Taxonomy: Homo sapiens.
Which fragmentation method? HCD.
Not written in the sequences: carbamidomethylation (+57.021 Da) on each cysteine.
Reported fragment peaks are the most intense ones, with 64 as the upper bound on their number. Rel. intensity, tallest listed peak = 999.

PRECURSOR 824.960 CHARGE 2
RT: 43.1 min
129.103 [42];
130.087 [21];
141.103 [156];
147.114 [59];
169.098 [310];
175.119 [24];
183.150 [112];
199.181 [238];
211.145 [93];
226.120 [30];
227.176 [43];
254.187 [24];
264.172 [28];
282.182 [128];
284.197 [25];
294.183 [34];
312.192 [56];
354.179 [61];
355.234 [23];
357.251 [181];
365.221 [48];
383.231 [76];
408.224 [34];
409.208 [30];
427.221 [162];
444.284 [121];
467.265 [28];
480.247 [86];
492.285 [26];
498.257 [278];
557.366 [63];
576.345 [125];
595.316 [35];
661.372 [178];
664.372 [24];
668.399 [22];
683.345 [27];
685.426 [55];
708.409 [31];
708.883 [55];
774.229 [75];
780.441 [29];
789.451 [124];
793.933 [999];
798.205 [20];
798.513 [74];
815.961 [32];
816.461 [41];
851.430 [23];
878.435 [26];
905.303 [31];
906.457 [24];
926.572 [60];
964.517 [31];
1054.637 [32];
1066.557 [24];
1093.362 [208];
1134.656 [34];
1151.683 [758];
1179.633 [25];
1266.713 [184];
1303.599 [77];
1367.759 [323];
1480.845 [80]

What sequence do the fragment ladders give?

The precursor is at m/z 824.960, its charge is 2+, and its neutral mass is 1647.905 Da.

Stepping through the y ions from the C-terminus, beginning from water plus a proton (19.018):
y1 147.114: +128.096 = K
y3 357.251: +210.137 = a gap, perhaps L/I + P
y4 444.284: +87.033 = S
y5 557.366: +113.082 = L/I
y6 685.426: +128.060 = Q
y7 798.513: +113.087 = L/I
y8 926.572: +128.059 = Q
y9 1054.637: +128.065 = Q
y10 1151.683: +97.046 = P
y11 1266.713: +115.030 = D
y12 1367.759: +101.046 = T
y13 1480.845: +113.086 = L/I
Beyond the last y ion, up to the whole peptide (MH+): 168.07 = an open gap

b series read N-terminus first; origin at a proton (1.007):
b2 169.098: +168.091 = a gap, perhaps A + P
b3 282.182: +113.084 = L/I
b4 383.231: +101.049 = T
b5 498.257: +115.026 = D
b6 595.316: +97.059 = P
b8 851.430: +256.114 = possibly Q + Q
b9 964.517: +113.087 = L/I

That gives [168.091]LTDPQQLQLS[210.137]K; these steps do not settle the rest. L is written for L/I.

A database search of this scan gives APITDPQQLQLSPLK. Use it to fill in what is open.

AP weighs 168.090, for the gap of 168.091.
PL weighs 210.137, for the gap of 210.137.
The peptide's calculated mass is 1647.920 Da.

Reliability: 90%
Peak identities:
| m/z | ion |
|---|---|
| 1151.683 | y10 |
| 1367.759 | y12 |
| 169.098 | b2 |
| 498.257 | b5 |
| 1266.713 | y11 |
| 357.251 | y3 |
| 427.221 | int. PITD |
| 141.103 | a2 |
| 282.182 | b3 |
| 576.345 | y10 2+ |
| 789.451 | y14 2+ |
| 444.284 | y4 |
| 183.150 | int. PI-CO |
| 211.145 | int. PI |
| 480.247 | b5-H2O |
| 1480.845 | y13 |
| 383.231 | b4 |
| 798.513 | y7 |
| 557.366 | y5 |
| 354.179 | int. PQQ |
| 926.572 | y8 |
| 147.114 | y1 |
| 312.192 | int. PIT |
| 685.426 | y6 |
| 365.221 | b4-H2O |
| 129.103 | y1-H2O |
| 816.461 | parent-NH3 2+ |
| 595.316 | b6 |
| 1134.656 | y10-NH3 |
| 294.183 | int. PIT-H2O |
| 1054.637 | y9 |
| 815.961 | parent-H2O 2+ |
| 708.409 | int. PQQLQL |
| 964.517 | b9 |
| 226.120 | int. PQ |
| 780.441 | y14-H2O 2+ |
| 467.265 | int. PQQL |
| 264.172 | b3-H2O |
| 254.187 | a3 |
| 851.430 | b8 |
| 355.234 | a4 |
| 668.399 | y6-NH3 |
| 130.087 | y1-NH3 |